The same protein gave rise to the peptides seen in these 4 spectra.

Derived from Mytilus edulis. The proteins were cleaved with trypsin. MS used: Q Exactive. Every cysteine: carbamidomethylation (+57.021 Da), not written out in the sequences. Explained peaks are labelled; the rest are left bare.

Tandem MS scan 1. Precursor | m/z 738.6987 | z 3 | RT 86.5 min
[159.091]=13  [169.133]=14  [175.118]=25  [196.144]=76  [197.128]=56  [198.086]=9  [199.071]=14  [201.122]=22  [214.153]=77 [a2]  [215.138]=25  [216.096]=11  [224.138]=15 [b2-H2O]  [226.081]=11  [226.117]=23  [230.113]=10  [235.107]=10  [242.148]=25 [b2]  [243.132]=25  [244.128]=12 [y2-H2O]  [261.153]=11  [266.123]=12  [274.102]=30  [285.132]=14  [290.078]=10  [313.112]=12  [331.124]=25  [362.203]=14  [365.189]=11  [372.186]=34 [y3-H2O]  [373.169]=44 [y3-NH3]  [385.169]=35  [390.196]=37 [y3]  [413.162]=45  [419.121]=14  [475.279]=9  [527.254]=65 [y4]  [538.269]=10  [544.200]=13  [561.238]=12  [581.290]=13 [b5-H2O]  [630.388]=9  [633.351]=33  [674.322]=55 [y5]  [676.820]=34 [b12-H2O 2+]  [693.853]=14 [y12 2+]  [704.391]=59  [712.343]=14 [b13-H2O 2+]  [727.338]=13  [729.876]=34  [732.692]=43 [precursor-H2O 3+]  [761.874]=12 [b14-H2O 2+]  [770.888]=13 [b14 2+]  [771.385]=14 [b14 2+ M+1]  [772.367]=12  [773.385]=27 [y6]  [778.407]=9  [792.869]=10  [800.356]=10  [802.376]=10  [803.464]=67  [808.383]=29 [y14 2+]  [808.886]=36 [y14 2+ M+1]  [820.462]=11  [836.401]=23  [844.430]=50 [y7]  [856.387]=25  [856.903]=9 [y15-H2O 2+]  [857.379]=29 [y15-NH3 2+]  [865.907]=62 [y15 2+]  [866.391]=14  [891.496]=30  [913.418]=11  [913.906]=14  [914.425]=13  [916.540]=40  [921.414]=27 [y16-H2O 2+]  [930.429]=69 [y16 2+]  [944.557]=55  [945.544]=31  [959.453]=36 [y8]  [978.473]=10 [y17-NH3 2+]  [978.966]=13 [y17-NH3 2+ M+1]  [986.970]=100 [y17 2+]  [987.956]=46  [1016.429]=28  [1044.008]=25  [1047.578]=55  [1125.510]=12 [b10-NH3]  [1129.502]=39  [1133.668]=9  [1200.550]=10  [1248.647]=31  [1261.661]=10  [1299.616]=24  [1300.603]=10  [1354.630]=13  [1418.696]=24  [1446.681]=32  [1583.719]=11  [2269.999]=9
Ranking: {"QILEDNDRGTIDAVFHQDK": "99%"}
Looks chimeric with: QSDVMIVAGTLTNK (2+, m/z 738.89): 216.096 = b2 | 261.153 = y2 | 331.124 = b3 | 362.203 = y3 | 633.351 = y6 | 704.391 = y7 | 916.540 = y9 | 1047.578 = y10

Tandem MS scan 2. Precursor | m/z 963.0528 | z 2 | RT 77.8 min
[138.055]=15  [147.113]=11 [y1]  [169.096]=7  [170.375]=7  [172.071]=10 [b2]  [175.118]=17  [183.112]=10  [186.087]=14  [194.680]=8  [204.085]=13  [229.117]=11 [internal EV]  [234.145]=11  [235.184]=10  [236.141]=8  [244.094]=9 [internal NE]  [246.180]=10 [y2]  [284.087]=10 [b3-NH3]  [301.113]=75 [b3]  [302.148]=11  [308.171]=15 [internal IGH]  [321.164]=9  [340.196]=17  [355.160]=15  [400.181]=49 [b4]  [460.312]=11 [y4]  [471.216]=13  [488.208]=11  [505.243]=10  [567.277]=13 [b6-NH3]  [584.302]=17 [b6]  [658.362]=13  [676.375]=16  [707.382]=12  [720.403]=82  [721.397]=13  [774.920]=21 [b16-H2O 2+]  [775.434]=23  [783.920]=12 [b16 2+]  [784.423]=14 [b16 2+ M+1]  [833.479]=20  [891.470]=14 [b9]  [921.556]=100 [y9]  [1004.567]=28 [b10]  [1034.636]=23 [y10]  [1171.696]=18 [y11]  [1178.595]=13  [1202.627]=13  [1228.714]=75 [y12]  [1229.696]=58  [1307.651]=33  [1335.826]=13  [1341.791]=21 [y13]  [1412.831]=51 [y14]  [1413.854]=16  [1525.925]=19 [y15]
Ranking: {"GNEVIAIGHLPGAHVTIVK": "99%"}

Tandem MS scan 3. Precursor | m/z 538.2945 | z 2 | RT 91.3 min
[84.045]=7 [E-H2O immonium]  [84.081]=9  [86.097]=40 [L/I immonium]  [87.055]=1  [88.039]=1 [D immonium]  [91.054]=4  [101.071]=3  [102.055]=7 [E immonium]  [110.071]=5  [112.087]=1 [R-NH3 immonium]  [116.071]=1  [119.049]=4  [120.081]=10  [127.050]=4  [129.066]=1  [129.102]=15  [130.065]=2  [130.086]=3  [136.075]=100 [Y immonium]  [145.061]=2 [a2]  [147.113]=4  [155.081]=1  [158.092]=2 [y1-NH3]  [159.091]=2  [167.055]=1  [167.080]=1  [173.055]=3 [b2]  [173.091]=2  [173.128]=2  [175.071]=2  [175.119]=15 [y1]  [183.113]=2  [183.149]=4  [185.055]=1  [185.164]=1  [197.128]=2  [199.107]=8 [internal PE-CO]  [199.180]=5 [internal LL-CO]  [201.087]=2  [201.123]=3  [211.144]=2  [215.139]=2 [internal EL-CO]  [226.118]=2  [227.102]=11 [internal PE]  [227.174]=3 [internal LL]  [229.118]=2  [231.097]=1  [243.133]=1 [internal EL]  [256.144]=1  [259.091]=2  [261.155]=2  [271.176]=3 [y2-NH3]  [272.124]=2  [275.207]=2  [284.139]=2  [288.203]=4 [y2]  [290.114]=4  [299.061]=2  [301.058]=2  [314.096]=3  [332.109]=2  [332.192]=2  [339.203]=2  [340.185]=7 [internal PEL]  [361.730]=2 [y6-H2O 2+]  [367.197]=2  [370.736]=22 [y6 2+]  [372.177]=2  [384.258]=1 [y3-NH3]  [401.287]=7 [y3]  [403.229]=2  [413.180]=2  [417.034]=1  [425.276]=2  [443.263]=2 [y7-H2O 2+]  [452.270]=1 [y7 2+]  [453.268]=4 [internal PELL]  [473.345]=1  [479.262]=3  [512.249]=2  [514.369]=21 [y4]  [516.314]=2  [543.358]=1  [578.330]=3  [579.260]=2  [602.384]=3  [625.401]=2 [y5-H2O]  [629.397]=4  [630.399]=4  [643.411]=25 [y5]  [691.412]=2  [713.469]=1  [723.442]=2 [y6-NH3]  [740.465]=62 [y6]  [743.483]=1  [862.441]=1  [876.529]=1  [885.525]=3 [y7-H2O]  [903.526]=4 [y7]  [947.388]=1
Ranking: {"GDYPELLIR": "99%"}

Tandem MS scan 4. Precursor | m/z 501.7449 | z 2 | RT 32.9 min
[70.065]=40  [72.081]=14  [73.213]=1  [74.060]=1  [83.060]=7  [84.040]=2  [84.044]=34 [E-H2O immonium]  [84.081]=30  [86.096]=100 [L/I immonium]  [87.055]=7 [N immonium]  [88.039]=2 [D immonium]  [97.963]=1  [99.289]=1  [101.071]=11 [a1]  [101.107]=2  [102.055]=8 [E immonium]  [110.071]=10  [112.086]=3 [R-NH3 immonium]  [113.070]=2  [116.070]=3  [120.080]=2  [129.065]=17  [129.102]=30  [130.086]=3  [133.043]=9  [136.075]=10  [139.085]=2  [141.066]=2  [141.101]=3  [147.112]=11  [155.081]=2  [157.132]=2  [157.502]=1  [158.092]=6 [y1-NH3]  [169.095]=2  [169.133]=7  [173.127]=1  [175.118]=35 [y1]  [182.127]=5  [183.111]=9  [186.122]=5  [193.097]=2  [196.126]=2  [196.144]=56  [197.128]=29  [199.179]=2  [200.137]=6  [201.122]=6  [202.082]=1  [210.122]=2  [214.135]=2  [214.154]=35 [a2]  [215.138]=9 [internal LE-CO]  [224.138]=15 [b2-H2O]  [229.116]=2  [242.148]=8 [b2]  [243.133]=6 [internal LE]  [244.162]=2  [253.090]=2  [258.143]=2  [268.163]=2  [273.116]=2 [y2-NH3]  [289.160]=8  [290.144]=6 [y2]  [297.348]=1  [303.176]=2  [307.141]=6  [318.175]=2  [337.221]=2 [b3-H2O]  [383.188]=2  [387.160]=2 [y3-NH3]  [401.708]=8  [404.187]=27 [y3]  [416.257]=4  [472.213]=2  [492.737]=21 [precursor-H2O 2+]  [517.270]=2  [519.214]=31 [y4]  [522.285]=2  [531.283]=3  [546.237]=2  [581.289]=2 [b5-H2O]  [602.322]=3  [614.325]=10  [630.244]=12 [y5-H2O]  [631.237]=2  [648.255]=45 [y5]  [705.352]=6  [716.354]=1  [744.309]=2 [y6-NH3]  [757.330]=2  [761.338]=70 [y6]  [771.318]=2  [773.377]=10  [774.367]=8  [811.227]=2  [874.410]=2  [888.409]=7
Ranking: {"QILEDNDR": "99%"}
Looks chimeric with: LDGNADLQR (2+, m/z 501.25): 229.116 = b2 | 303.176 = y2 | 416.257 = y3 | 531.283 = y4 | 602.322 = y5 | 888.409 = y8

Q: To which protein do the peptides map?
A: EMC1 (MEDL_25036, A0A8S3RR53).

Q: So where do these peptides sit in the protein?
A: QILEDNDR (46-53), QILEDNDRGTIDAVFHQDK (46-64), GNEVIAIGHLPGAHVTIVK (149-167), GDYPELLIR (241-249).

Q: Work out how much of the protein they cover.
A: Covered residues: 47/1463 (3%).